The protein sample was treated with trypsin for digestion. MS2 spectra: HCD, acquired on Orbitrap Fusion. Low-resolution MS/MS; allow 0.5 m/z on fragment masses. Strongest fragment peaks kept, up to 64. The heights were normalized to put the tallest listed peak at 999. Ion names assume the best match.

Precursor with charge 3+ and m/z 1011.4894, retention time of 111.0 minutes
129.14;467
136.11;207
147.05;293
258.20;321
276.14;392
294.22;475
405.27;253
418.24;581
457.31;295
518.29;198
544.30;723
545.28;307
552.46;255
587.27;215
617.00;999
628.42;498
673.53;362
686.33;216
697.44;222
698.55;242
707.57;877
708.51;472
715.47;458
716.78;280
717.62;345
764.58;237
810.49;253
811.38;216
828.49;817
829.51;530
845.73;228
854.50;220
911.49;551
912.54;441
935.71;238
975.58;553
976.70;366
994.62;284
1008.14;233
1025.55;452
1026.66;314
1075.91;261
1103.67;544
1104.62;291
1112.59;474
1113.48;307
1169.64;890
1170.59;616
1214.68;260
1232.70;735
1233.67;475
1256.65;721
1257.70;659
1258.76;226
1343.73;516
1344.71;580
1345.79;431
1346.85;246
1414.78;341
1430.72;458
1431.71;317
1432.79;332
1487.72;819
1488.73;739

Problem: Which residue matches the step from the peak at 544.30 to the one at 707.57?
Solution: The match is tyrosine (Y): gap 163.27, residue mass 163.06.

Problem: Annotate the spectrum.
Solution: 129.14 is y1-18; 136.11 is Imm-Y; 147.05 is y1; 258.20 is b5^2; 294.22 is y2; 418.24 is b4; 457.31 is y3; 544.30 is y4; 545.28 is y4+i; 552.46 is b10^2; 617.00 is b11^2; 628.42 is b6; 673.53 is b12^2; 697.44 is b7-18; 707.57 is y5; 708.51 is y5+i; 715.47 is b7; 716.78 is b13^2; 764.58 is b14-18^2; 810.49 is b8-18; 828.49 is b8; 829.51 is b8+i; 845.73 is b16^2; 854.50 is y6; 911.49 is y7; 975.58 is b9; 976.70 is b9+i; 1025.55 is y8; 1026.66 is y8+i; 1103.67 is b10; 1104.62 is b10+i; 1112.59 is y9; 1113.48 is y9+i; 1169.64 is y10; 1170.59 is y10+i; 1214.68 is b11-18; 1232.70 is b11; 1233.67 is b11+i; 1256.65 is y11; 1257.70 is y11+i; 1343.73 is y12; 1414.78 is b13-18; 1430.72 is y13; 1431.71 is y13+i; 1432.79 is b13; 1487.72 is y14; 1488.73 is y14+i

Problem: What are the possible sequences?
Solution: KSSDPLSLFQELSLGSSSGSNGFYSYFK - 0.99

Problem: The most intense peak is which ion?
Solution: At m/z 617.00: b11^2, corresponding to the first 11 residues (KSSDPLSLFQE), charge 2+.

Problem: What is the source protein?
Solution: Probable helicase with zinc finger domain (HELZ, P42694), residues 1915 to 1942.

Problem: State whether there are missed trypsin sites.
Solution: Missed sites: 1, after K1.

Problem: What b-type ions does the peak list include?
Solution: b4, b5, b6, b7, b8, b9, b10, b11, b12, b13 and b16.